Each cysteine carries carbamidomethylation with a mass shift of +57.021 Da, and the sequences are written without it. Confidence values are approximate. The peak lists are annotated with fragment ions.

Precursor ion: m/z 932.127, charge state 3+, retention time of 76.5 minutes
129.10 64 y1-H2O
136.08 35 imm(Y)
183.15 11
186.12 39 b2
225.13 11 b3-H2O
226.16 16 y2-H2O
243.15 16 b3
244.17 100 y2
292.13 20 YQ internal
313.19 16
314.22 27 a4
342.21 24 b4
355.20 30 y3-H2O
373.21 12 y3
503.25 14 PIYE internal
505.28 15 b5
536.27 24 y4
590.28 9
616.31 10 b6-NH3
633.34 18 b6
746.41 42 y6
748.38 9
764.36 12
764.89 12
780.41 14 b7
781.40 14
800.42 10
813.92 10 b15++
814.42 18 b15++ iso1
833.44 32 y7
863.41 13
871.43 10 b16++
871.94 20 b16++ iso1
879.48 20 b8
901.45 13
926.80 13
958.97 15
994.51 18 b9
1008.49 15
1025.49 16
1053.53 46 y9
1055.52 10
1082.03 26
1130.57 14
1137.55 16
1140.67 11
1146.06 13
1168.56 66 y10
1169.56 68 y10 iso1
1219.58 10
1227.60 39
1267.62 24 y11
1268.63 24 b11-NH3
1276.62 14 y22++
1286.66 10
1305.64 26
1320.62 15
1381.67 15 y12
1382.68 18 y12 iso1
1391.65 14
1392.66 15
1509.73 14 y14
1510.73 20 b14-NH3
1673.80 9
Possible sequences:
#1 GKGVYQFVDKYGANVDGYSPIYEPK (99%)
Elemental formula: C130H188N30O39
Cleavages seen: 18 of 24
Protein match: Photosystem II 10 kDa polypeptide, chloroplastic (KIW84_010153, A0A9D5BDU1)
Neutral mass: 2793.359 Da
Stretches of unproven order: G1-K2, K10-Y11, G12-A13, G17-Y18, P20-I21, P24-K25

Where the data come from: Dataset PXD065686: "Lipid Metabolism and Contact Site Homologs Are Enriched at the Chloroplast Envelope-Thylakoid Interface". Sample organism: Lathyrus oleraceus. Sample details: material: chloroplast membrane fraction; extract: sucrose gradient membrane fraction, in-gel tryptic digest. Proteins were digested with trypsin. The instrument used was Orbitrap Eclipse.